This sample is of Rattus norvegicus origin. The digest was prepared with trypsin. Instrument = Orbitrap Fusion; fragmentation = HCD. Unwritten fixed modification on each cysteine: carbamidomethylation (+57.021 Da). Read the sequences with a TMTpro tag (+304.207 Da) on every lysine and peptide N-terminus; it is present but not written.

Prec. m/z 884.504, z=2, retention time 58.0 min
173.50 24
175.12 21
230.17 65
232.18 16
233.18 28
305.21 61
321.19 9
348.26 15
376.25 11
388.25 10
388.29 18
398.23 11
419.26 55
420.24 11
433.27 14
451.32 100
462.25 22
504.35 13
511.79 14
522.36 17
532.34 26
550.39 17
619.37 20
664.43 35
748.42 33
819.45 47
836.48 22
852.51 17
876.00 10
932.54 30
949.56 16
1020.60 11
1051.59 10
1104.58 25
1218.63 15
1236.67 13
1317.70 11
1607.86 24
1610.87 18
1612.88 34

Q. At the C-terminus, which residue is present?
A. Residue: lysine (K).

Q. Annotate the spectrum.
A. y1 +K at 451.32; y2 +V at 550.39; y3 +N at 664.43; y5 +GD at 836.48; y6 +L at 949.56; y7 +A at 1020.60; y9 +SE at 1236.67; b1 +N at 419.26; b2 +L at 532.34; b3 +S at 619.37; b4 +E at 748.42; b5 +A at 819.45; b6 +L at 932.54; b8 +GD at 1104.58; b9 +N at 1218.63; b10 +V at 1317.70; a2 at 504.35; precursor-NH3^2 at 876.00; whole tag at 305.21

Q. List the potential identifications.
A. NLSEALGDNVK (0.99)

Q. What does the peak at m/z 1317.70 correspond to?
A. The m/z 1317.70 peak is b10, meaning the first 10 residues (NLSEALGDNV), charge 1+.

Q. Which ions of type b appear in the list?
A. b1, b2, b3, b4, b5, b6, b8, b9 and b10.